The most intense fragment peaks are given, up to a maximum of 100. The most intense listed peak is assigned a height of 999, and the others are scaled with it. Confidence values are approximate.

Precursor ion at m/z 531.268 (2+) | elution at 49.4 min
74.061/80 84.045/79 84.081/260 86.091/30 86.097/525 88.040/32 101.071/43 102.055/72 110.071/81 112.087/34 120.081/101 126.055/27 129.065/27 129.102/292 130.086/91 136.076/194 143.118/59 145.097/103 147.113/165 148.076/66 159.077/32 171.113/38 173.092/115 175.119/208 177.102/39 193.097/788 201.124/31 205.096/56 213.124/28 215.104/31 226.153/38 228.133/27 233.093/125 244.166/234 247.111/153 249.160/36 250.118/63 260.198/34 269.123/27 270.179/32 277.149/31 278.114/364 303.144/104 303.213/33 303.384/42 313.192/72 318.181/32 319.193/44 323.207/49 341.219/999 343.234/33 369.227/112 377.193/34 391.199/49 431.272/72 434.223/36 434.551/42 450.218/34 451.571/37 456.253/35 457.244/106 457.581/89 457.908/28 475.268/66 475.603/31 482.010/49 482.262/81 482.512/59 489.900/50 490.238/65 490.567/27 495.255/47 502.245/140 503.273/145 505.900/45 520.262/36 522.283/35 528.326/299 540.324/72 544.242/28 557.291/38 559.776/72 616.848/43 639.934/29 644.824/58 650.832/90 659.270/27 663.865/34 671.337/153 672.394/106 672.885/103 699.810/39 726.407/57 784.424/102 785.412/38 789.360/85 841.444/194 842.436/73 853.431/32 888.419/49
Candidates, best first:
#1 [+57.0215]-YGINTDPPK	0.85
Theoretical neutral mass: 1060.5189 Da
Cleavages seen: 7 of 8
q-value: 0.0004
Taxon: Homo sapiens
Observed mass: 1060.521 Da
Stretches of unproven order: T5-D6
Fragment assignments:
- T immonium, 74.061
- K-NH3 immonium, 84.081
- L/I immonium, 86.097
- D immonium, 88.040
- y1-H2O, 129.102
- y1-NH3, 130.086
- Y immonium, 136.076
- int. GI-CO, 143.118
- y1, 147.113
- int. GI, 171.113
- a1, 193.097
- y2-H2O, 226.153
- int. IN, 228.133
- y2, 244.166
- a2, 250.118
- b2, 278.114
- y3-H2O, 323.207
- y3, 341.219
- b3, 391.199
- y5, 557.291
- y6, 671.337
- y7, 784.424
- y8, 841.444

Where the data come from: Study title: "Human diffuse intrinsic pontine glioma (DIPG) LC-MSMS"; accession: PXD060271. Taxon: Homo sapiens. Recorded for this sample: material: cells; extract: anti-Flag immunoprecipitation. Digestion: trypsin. MS instrument: Q Exactive HF | fragmentation: HCD.